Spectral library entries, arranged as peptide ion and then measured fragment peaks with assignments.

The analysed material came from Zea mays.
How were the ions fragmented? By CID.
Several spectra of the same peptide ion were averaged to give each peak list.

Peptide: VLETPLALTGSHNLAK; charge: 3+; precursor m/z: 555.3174
199.108 [14] <int(TP)>
215.044 [10]
218.146 [20] <y2>
243.129 [15] <int(LE)>
282.176 [26] <int(PLA)>
310.130 [12]
342.198 [17] <b3>
367.269 [14]
383.226 [12] <int(TPLA)>
395.262 [12] <int(PLAL)>
397.203 [13]
407.891 [10]
440.230 [12]
461.748 [10] <y9-H2O++>
488.772 [10]
496.754 [12]
507.277 [12]
509.250 [12]
512.265 [16]
562.809 [43] <y11++>
582.320 [12] <y5>
602.847 [11]
607.351 [15]
611.339 [60] <y12++>
613.359 [10]
653.358 [16] <y13-NH3++>
661.870 [19] <y13++>
691.373 [11]
708.376 [21] <y7-H2O>
725.374 [15]
726.377 [91] <y7>
741.400 [11]
774.433 [12]
827.424 [100] <y8>
940.508 [41] <y9>
996.535 [10]
1011.546 [71] <y10>
1124.619 [12] <y11>
1221.692 [10] <y12>
1222.690 [14] <y12 iso1>
Certainty: 99%